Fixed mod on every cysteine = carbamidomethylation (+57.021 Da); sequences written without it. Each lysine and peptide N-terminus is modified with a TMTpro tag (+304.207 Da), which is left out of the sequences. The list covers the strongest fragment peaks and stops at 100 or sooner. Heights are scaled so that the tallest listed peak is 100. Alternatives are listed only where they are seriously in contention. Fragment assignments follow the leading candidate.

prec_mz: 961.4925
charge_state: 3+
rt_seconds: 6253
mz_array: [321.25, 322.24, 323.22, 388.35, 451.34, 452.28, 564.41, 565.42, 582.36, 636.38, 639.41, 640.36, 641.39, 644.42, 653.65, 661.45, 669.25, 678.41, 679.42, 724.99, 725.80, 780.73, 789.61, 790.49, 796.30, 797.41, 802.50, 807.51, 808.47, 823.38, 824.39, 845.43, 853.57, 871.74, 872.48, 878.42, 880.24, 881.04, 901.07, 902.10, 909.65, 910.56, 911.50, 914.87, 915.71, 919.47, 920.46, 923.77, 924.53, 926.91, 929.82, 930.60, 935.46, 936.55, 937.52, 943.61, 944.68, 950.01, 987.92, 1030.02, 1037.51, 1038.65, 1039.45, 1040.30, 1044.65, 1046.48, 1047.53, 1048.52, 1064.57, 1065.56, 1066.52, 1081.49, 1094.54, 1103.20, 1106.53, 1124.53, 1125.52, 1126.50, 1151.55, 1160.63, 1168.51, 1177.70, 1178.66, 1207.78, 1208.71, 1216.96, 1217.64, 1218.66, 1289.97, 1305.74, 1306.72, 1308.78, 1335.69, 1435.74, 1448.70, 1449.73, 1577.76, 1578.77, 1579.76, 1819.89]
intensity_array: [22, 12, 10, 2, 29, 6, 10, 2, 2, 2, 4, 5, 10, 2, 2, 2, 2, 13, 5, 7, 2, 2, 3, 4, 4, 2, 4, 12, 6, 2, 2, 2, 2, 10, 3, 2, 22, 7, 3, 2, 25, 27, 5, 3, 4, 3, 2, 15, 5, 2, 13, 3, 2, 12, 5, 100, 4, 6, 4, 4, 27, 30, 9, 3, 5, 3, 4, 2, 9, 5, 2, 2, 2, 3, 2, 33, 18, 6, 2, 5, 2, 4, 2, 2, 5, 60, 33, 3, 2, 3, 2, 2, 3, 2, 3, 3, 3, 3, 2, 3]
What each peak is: b19++ at 1216.96, b8 at 1124.53, b16++ at 1038.65, y1 at 451.34, b7 at 1037.51, y12++ at 880.24, b8 M+1 at 1125.52, y13++ at 923.77, y3 at 678.41, y4 at 807.51, y5 at 936.55, y2 at 564.41, y6 at 1064.57, b11++ at 724.99, y4 M+1 at 808.47, y1 M+1 at 452.28, y6 M+1 at 1065.56, y5 M+1 at 937.52, y3 M+1 at 679.42, b4 at 796.30, y4-NH3 at 790.49, y7 at 1177.70, b10 at 1335.69, b12 M+1 at 1578.77, y8 at 1305.74, b11 M+1 at 1449.73, b11 at 1448.70, b12 at 1577.76, b17++ at 1103.20, y7 M+1 at 1178.66, b13++ at 853.57, y2 M+1 at 565.42, y8 M+1 at 1306.72, b4 M+1 at 797.41, b3 at 636.38
Matches:
#1 NCGCLGASPNLEQLQEENLK (high)
PTMs: only the fixed ones
Chemical formula: C108[13C]14H202N30[15N]4O41S2
Precursor mass error: -0.1 ppm
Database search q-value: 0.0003
Observed mass: 2881.456 Da
Order taken from the database: N1-G3, L5-A7, P9-N10

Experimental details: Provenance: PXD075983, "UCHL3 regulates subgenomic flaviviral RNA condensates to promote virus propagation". The sample comes from Homo sapiens. Sample details: strain: HEK293; material: streptavidin pulldown of cell lysate; extract: biotinylated proteins (BASU proximity labelling, streptavidin enrichment); mixed conditions: ZIKV sfRNA-BoxB or control RNA motif, Zika virus or mock infection. Digestion was done with trypsin. MS instrument: Q Exactive HF | fragmentation: CID. Fragments were measured at unit resolution, so match them within 0.5 m/z.